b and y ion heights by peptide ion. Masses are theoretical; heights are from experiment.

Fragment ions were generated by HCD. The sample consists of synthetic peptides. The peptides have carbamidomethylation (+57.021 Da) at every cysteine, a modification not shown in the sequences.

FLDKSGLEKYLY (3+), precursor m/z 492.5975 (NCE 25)
1100.599:0.006 "y9"
1018.557:0.017 "b9"
972.504:0.082 "y8"
890.462:0.018 "b8"
885.472:0.029 "y7"
828.450:0.011 "y6"
761.419:0.020 "b7"
715.366:0.083 "y5"
664.858:0.634 "y11²⁺"
647.856:0.148 "b11²⁺"
608.316:1.000 "y10²⁺"
591.314:0.083 "b5"
586.324:0.055 "y4"
550.803:0.070 "y9²⁺"
509.782:0.015 "b9²⁺"
504.282:0.043 "b4"
458.229:0.013 "y3"
445.735:0.004 "b8²⁺"
414.729:0.010 "y6²⁺"
381.213:0.009 "b7²⁺"
376.187:0.012 "b3"
295.165:0.052 "y2"
261.160:0.126 "b2"
182.081:0.221 "y1"

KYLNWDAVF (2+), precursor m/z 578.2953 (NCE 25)
990.504:0.987 "b8"
891.436:1.000 "b7"
820.399:0.142 "b6"
705.372:0.057 "b5"
519.293:0.023 "b4"
495.756:0.019 "b8²⁺"
446.222:0.093 "b7²⁺"
410.703:0.085 "b6²⁺"
405.250:0.040 "b3"
265.155:0.147 "y2"
166.086:0.970 "y1"

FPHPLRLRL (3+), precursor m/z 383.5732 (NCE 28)
767.525:0.068 "y6"
670.472:0.005 "y5"
501.322:0.874 "y8²⁺"
452.796:0.872 "y7²⁺"
401.287:0.009 "y3"
384.266:1.000 "y6²⁺"
382.187:0.018 "b3"
335.740:0.009 "y5²⁺"
288.203:0.005 "y2"
279.198:0.006 "y4²⁺"
245.128:0.072 "b2"

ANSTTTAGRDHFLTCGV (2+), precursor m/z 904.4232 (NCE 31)
1434.679:0.247 "y13"
1372.660:0.471 "b13"
1333.632:0.261 "y12"
1259.576:0.605 "b12"
1232.584:0.281 "y11"
1161.547:0.408 "y10"
1112.508:0.555 "b11"
975.449:0.291 "b10"
860.422:0.094 "b9"
845.884:0.284 "b16²⁺"
817.373:0.399 "b15²⁺"
811.883:0.245 "y15²⁺"
737.358:0.348 "b14²⁺"
696.339:0.132 "y6"
686.834:0.804 "b13²⁺"
630.292:1.000 "b12²⁺"
616.796:0.257 "y11²⁺"
556.758:0.395 "b11²⁺"
549.270:0.251 "y5"
436.186:0.544 "y4"
335.138:0.871 "y3"
273.119:0.130 "b3"
186.087:0.109 "b2"